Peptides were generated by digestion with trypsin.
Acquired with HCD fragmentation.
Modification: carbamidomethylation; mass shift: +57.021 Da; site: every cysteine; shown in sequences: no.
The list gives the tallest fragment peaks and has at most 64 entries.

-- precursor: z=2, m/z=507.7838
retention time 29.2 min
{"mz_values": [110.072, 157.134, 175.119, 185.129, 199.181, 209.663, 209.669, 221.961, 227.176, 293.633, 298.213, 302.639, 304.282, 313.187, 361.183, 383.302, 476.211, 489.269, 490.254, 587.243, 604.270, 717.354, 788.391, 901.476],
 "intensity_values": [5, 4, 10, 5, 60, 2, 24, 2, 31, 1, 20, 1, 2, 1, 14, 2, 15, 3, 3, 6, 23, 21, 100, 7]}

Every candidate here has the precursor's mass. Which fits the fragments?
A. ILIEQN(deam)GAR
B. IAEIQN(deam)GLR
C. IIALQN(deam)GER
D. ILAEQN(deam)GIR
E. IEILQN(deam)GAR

Result: C, IIALQN(deam)GER. b and y ions matched: 4 for A, 3 for B, 10 for C, 6 for D and 2 for E.

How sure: 0.99
Interpreted peaks: 175.119 (y1); 361.183 (y3); 476.211 (y4); 604.270 (y5); 302.639 (y5^2); 717.354 (y6); 788.391 (y7); 901.476 (y8); 227.176 (b2); 298.213 (b3); 587.243 (y5-NH3); 293.633 (y5-H2O^2); 199.181 (a2); 157.134 (internal-IA-CO); 185.129 (internal-IA); 313.187 (internal-ALQ)